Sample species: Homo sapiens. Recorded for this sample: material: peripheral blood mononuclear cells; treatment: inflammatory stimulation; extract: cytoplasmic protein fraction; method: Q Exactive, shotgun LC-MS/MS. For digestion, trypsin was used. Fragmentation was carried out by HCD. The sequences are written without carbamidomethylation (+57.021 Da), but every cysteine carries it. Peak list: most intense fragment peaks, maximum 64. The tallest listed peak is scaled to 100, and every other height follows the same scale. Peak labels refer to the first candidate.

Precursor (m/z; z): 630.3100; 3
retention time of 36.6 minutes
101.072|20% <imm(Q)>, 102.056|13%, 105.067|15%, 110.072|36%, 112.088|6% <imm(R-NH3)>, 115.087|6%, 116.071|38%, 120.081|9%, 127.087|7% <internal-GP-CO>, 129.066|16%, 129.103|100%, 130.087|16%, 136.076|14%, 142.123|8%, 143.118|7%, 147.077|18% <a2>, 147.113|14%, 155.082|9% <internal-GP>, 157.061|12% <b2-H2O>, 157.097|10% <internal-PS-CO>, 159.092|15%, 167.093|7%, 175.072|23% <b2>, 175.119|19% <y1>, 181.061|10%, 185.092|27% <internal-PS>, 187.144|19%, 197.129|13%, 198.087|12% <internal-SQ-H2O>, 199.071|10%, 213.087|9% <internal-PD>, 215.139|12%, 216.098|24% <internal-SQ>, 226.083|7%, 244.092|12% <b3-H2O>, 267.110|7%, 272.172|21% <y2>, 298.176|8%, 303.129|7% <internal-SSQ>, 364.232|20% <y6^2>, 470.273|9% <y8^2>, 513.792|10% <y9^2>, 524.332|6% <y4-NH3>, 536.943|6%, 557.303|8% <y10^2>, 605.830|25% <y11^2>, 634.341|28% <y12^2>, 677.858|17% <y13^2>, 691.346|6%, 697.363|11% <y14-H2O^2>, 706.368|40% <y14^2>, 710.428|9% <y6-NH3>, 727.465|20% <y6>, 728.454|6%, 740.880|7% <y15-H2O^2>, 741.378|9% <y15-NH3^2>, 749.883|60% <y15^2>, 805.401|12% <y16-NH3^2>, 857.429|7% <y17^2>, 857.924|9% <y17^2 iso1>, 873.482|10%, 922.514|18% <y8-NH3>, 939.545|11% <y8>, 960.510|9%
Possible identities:
1. SSSQSGSGPSSPDSVLRPR with an M+1 precursor: 90%
Mods: none
Elemental formula: C75H126N26O31
Theoretical neutral mass: 1886.9082 Da
Share of listed intensity explained: 57%
Protein's organism: Homo sapiens
Precursor neutral mass: 1887.908 Da (M+1 peak)